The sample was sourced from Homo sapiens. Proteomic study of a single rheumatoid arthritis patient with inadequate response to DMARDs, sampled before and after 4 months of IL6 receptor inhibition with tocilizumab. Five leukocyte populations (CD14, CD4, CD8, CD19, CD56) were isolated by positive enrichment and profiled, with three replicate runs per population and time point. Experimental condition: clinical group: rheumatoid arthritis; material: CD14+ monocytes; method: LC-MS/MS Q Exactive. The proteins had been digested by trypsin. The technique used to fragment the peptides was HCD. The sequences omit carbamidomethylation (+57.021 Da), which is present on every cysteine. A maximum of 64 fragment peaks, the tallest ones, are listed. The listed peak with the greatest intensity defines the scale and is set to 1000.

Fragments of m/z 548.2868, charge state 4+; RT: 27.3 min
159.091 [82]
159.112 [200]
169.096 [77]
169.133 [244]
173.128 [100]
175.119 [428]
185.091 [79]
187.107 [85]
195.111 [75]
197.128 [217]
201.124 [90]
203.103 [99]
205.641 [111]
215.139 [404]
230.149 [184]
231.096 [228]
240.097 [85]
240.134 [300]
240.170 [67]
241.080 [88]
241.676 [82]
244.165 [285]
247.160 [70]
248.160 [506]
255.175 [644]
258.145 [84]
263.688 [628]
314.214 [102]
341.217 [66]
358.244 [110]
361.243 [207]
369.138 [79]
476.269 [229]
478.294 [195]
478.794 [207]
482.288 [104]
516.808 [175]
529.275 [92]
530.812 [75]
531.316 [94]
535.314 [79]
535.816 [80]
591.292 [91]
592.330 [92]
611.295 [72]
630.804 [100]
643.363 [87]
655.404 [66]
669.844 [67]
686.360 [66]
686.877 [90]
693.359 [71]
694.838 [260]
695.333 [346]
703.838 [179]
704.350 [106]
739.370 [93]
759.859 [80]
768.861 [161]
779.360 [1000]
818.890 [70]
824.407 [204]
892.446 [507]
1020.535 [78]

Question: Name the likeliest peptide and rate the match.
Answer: KKTPVTEQEEKLGMDDLTK
Assignment confidence: near certain

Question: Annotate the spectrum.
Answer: y_2-H2O = 230.149, b_2-NH3 = 240.170, y_2 = 248.160, b_3-NH3 = 341.217, b_3 = 358.244, y_3 = 361.243, y_4 = 476.269, y_5 = 591.292, y_11-H2O++ = 630.804, b_6 = 655.404, y_12-H2O++ = 694.838, y_12-NH3++ = 695.333, y_12++ = 703.838, y_13-NH3++ = 759.859, y_7 = 779.360, y_14++ = 818.890, y_8 = 892.446, y_9 = 1020.535

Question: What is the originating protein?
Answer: Sister chromatid cohesion protein PDS5 homolog B (PDS5B, Q9NTI5), residues 1218 to 1236.